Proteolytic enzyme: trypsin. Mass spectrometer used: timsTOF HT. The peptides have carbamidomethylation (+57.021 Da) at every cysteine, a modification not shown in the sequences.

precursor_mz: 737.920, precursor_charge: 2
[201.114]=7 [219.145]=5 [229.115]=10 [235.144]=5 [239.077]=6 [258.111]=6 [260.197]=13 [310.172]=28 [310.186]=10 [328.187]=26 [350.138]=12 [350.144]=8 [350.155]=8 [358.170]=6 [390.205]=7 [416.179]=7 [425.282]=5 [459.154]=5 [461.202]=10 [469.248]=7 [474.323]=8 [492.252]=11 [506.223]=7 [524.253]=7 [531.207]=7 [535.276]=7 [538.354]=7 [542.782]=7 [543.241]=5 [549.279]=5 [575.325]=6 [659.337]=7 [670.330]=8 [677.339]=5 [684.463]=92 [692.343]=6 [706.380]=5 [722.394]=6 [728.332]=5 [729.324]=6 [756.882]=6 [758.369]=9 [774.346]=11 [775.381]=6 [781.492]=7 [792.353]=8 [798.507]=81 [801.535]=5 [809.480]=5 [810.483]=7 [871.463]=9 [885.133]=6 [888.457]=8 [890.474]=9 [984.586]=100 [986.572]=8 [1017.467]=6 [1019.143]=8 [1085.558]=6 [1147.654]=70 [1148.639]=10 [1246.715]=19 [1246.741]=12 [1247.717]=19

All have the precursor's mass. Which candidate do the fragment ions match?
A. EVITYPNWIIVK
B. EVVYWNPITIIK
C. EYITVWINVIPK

Result: B, EVVYWNPITIIK.

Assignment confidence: 0.99
Ions assigned:
984.586	y8
684.463	y6
798.507	y7
1147.654	y9
310.172	b3-H2O
328.187	b3
1247.717	y10 isotope
1246.715	y10
260.197	y2
774.346	b6-NH3
229.115	b2
474.323	y4
781.492	y7-NH3
677.339	b5